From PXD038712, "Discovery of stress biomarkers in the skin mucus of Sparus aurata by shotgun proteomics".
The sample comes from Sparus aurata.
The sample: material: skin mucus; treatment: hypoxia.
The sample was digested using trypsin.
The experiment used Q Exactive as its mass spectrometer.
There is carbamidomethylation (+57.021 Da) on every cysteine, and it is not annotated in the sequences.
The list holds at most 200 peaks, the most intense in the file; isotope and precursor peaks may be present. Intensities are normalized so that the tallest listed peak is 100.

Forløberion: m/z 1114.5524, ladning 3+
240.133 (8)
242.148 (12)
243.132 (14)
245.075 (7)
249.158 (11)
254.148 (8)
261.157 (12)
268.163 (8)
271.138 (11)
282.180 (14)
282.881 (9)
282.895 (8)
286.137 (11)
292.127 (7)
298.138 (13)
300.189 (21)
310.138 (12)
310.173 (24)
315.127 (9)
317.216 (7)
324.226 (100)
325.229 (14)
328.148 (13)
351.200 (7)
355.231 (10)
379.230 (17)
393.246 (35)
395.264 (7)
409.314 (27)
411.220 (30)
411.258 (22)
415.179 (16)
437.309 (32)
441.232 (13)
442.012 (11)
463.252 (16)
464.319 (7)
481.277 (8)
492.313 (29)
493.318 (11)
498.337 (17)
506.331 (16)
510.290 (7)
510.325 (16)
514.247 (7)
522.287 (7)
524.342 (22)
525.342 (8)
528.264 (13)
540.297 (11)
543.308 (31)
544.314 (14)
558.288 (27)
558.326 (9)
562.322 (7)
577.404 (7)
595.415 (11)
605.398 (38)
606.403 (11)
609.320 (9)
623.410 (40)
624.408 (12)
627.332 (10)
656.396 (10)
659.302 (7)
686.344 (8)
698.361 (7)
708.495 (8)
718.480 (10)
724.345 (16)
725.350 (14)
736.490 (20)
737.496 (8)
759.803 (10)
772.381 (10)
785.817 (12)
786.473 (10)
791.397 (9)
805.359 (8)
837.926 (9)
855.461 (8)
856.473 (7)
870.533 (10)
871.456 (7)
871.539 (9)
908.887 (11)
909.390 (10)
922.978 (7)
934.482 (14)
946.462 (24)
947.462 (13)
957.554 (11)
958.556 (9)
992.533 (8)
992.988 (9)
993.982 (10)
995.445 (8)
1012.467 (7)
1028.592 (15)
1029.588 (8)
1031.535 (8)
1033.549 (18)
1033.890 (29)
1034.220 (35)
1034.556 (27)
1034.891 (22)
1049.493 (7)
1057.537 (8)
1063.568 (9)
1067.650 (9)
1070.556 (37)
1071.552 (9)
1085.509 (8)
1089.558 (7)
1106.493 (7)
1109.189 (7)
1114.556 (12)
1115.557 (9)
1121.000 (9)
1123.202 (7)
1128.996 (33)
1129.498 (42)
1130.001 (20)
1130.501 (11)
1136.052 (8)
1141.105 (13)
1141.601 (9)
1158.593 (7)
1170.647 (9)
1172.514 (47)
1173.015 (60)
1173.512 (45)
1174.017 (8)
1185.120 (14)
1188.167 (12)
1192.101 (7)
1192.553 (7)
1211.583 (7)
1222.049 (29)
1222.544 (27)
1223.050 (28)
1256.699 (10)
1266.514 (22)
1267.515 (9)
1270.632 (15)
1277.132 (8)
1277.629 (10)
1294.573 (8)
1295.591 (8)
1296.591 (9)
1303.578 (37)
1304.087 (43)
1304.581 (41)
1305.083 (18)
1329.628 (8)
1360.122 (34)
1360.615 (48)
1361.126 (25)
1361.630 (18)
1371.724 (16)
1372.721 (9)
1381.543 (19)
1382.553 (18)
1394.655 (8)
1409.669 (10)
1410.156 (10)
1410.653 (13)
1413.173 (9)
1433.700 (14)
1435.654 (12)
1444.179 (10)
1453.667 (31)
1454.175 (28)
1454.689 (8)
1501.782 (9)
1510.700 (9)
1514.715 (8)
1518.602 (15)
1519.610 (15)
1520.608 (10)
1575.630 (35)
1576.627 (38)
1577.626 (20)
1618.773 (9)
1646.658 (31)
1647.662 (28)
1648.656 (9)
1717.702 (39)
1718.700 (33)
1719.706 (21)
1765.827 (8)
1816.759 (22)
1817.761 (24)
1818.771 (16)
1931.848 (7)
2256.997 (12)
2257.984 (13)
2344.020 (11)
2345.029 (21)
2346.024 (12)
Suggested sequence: LPLLSVLYVSPTEIVAAGHDCCPYQFTYK [99%]
Mods: only the fixed ones | Elemental formula: C154H233N35O44S2 | Calculated mass: 3340.6512 Da | Backbone bonds with an ion: 21 of 28 | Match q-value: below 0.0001 | Protein match: Actin-related protein 2/3 complex subunit (zgc:86896, A0A671UDP1) | Protein's organism: Sparus aurata | Order not shown by the fragments: L1-L3, P11-I14, P23-Y24, Y28-K29
Fragment ions:
242.148 → VAA internal
243.132 → EI internal
271.138 → y4-NH3^2
282.180 → LSV-H2O internal
286.137 → SPT internal
292.127 → YQ internal
300.189 → LSV internal
310.138 → PTE-H2O internal
310.173 → y2
324.226 → b3
325.229 → b3 13C
328.148 → PTE internal
355.231 → IVAA internal
409.314 → a4
411.220 → y3
411.258 → PLLS internal
415.179 → SPTE internal
437.309 → b4
441.232 → PTEI internal
463.252 → SVLY internal
506.331 → b5-H2O
510.325 → PLLSV internal
524.342 → b5
525.342 → b5 13C
540.297 → PTEIV internal
558.288 → y4
595.415 → a6
605.398 → b6-H2O
606.403 → b6-H2O 13C
623.410 → b6
624.408 → b6 13C
686.344 → y5
708.495 → a7
718.480 → b7-H2O
736.490 → b7
737.496 → b7 13C
759.803 → y11^2
908.887 → y15^2
909.390 → y15^2 13C
946.462 → y7
947.462 → y7 13C
1067.650 → b10-H2O
1106.493 → y8
1114.556 → parent^3
1128.996 → y19^2
1129.498 → y19^2 13C
1130.001 → y19^2 13C2
1130.501 → y19^2 13C3
1172.514 → y20^2
1173.015 → y20^2 13C
1173.512 → y20^2 13C2
1174.017 → y20^2 13C3
1222.049 → y21^2
1222.544 → y21^2 13C
1223.050 → y21^2 13C2
1266.514 → y9
1267.515 → y9 13C
1294.573 → y22-H2O^2
1303.578 → y22^2
1304.087 → y22^2 13C
1304.581 → y22^2 13C2
1305.083 → y22^2 13C3
1360.122 → y23^2
1360.615 → y23^2 13C
1361.126 → y23^2 13C2
1361.630 → y23^2 13C3
1381.543 → y10
1382.553 → y10 13C
1518.602 → y11
1519.610 → y11 13C
1520.608 → y11 13C2
1575.630 → y12
1576.627 → y12 13C
1577.626 → y12 13C2
1646.658 → y13
1647.662 → y13 13C
1648.656 → y13 13C2
1717.702 → y14
1718.700 → y14 13C
1719.706 → y14 13C2
1816.759 → y15
1817.761 → y15 13C
1818.771 → y15 13C2
2256.997 → y19
2257.984 → y19 13C
2344.020 → y20
2345.029 → y20 13C
2346.024 → y20 13C2